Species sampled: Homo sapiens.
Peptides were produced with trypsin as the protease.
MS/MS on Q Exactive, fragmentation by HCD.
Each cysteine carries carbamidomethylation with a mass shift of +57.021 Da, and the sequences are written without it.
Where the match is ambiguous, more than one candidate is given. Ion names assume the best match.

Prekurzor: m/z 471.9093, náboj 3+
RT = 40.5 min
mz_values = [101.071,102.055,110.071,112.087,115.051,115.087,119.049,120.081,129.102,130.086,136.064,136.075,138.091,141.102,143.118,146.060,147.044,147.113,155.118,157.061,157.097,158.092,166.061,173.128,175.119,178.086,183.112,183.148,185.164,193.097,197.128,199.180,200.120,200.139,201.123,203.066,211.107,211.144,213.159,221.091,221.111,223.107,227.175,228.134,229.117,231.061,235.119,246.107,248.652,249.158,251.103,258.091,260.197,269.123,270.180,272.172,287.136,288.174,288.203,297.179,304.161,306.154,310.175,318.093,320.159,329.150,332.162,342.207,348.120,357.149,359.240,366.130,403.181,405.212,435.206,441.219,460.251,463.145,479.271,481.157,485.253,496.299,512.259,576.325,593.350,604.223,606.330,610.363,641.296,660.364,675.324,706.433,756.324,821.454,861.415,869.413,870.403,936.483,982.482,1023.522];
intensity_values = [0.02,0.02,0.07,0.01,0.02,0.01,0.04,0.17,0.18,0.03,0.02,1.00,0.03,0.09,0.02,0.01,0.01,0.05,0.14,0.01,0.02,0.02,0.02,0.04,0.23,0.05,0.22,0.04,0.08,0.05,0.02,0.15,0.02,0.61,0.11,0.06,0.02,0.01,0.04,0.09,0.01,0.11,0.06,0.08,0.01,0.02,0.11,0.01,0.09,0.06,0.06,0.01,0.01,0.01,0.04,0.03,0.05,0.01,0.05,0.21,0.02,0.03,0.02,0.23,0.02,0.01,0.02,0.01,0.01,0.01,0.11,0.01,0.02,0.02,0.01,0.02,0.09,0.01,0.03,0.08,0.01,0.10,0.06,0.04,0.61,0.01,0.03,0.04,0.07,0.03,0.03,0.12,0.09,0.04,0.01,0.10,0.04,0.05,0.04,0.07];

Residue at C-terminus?
Arginine, symbol R.

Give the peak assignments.
136.075	immonium Y
200.139	a2
593.350	y5
318.093	int(SDD)
175.119	y1
297.179	y5++
706.433	y6
359.240	y3
223.107	int(YS-CO)
201.123	int(DI-CO)
235.119	int(PH)
496.299	y4
248.652	y4++
228.134	b2
481.157	int(YSDD)
110.071	immonium H
1023.522	y9
203.066	int(SD)
512.259	y9++
251.103	int(YS)
936.483	y8
288.203	y2
576.325	y5-NH3
821.454	y7
183.148	int(IP-CO)
306.154	int(PHA)
479.271	y4-NH3
211.107	b2-NH3
158.092	y1-NH3
231.061	int(DD)
229.117	int(DI)
366.130	int(YSD)
112.087	immonium R-NH3
211.144	int(IP)
348.120	int(YSD-H2O)

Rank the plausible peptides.
  NLYSDDIPHALR (confidence 99%)

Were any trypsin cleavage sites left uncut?
No site was missed.

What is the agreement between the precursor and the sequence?
Error +0.9 ppm vs. calculated m/z 471.9089.

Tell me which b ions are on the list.
b2.

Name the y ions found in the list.
y1, y2, y3, y4, y5, y6, y7, y8 and y9.